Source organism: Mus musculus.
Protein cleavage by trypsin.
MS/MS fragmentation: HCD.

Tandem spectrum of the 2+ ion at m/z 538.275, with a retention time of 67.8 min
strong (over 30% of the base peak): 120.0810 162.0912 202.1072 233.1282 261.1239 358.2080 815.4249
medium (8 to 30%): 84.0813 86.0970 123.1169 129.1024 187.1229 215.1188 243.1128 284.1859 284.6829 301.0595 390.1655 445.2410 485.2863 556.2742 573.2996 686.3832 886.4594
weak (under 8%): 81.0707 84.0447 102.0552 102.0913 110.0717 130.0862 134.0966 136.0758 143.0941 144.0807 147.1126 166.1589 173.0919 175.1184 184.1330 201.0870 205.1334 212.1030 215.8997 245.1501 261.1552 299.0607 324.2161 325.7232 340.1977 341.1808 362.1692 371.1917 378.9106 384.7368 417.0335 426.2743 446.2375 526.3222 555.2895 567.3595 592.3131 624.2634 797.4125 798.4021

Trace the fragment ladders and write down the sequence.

The precursor at m/z 538.275 with charge 2+ has a neutral mass of 1074.535 Da.

y ladder as read from the C-terminus, with water plus a proton (19.018) as the base:
y1 147.1126: +128.0948 = K
y2 261.1552: +114.0426 = N
y3 358.2080: +97.0528 = P
y4 445.2410: +87.0330 = S
y5 573.2996: +128.0586 = Q
y6 686.3832: +113.0836 = L/I
y7 815.4249: +129.0417 = E
y8 886.4594: +71.0345 = A
Remaining mass between the last y ion and MH+: 189.08 = F with the terminal +42.01

b series, reading in from the N-terminus, initial value a proton (1.007):
b2 261.1239: +260.1166 = a mass that would fit L/I + M(+15.99), or P + Y
b3 390.1655: +129.0416 = E

[Acetyl]-FAELQSPNK matches; calculated mass 1074.535 Da. The mass differences alone cannot distinguish L from I.

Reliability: highly likely
Fragment annotation:
162.09 a1
233.13 a2
358.21 y3
815.42 y7
261.12 b2
120.08 imm(F)
686.38 y6
445.24 y4
390.17 b3
86.10 imm(L/I)
243.11 b2-H2O
886.46 y8
129.10 y1-H2O
573.30 y5
84.08 imm(K-NH3)
556.27 y5-NH3
797.41 y7-H2O
147.11 y1
261.16 y2
341.18 y3-NH3
102.06 imm(E)
212.10 internal-PN
555.29 y5-H2O
130.09 y1-NH3
340.20 y3-H2O
201.09 internal-AE
84.04 imm(E-H2O)
173.09 internal-AE-CO
362.17 a3
798.40 y7-NH3
371.19 internal-ELQ